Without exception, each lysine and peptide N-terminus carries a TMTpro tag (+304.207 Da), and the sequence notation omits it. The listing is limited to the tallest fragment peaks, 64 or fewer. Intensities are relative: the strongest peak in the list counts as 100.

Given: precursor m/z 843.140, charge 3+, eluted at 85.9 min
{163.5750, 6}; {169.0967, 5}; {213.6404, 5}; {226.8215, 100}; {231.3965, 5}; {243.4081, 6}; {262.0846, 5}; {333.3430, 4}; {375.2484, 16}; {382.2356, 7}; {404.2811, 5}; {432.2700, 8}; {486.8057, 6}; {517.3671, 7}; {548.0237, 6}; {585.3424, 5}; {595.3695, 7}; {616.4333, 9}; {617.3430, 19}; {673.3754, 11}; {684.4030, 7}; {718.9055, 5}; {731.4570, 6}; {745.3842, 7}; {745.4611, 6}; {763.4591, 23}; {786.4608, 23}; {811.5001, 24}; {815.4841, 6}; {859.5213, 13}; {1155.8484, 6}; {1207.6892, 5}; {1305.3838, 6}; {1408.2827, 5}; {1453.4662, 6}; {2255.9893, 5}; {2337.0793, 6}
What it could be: {"VIVDQINM[Oxidation]VDGFLPASGK": "90%"}
Modifications: oxidation on M8
Calculated mass: 2526.4013 Da
Explained intensity: 20%
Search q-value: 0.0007
Residues the ladder does not order: I6-L13, P14-A15, S16-K18
Peak assignments:
382.2356 → y5++
404.2811 → b1
517.3671 → b2
595.3695 → y3
616.4333 → b3
731.4570 → b4
745.4611 → y5-H2O
763.4591 → y5
859.5213 → b5

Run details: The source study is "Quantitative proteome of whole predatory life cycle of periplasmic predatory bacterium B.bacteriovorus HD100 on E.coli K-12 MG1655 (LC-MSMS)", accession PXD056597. The sample analysed here came from Bdellovibrio bacteriovorus HD100. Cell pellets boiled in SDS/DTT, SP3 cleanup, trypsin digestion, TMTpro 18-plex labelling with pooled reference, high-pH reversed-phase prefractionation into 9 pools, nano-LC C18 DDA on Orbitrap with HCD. The sample: strain: HD100 and K-12 MG1655; material: cell pellet; genotype: wild type; medium: Ca/HEPES buffer. Protease: trypsin. What were the spectra measured on? Orbitrap Fusion Lumos.